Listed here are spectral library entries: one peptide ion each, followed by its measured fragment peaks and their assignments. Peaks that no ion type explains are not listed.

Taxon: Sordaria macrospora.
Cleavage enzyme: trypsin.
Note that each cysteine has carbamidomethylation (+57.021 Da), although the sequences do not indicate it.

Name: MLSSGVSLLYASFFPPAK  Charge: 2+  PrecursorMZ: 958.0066
136.0730 / 353 Y immonium
147.1125 / 309 y1
187.1065 / 164 internal VS
195.1123 / 117 internal PP
201.1238 / 452 y2-NH3
214.0811 / 139 internal SSG-H2O
217.1364 / 2436 a2
226.1198 / 120 internal SGV-H2O
232.0926 / 288 internal SSG
244.1295 / 245 internal SGV
266.1493 / 149 internal PPA
315.2018 / 889 y3
331.1597 / 658 internal SSGV
394.2438 / 652 y4-H2O
401.1829 / 267 b4-H2O
412.2549 / 9999 y4
458.2052 / 294 b5-H2O
476.2149 / 176 b5
547.2899 / 381 a6
557.2690 / 248 b6-H2O
559.3243 / 1367 y5
575.2800 / 244 b6
644.3127 / 217 b7-H2O
662.3120 / 208 b7
706.3893 / 313 y6
757.3956 / 169 b8-H2O
775.3967 / 359 b8
793.4224 / 1424 y7
864.4608 / 1842 y8
1027.5222 / 3906 y9
1140.6086 / 2912 y10
1253.6914 / 1401 y11
1340.7239 / 4023 y12
1496.8157 / 788 y14
1670.8777 / 1064 y16
Confidence in the match: 99%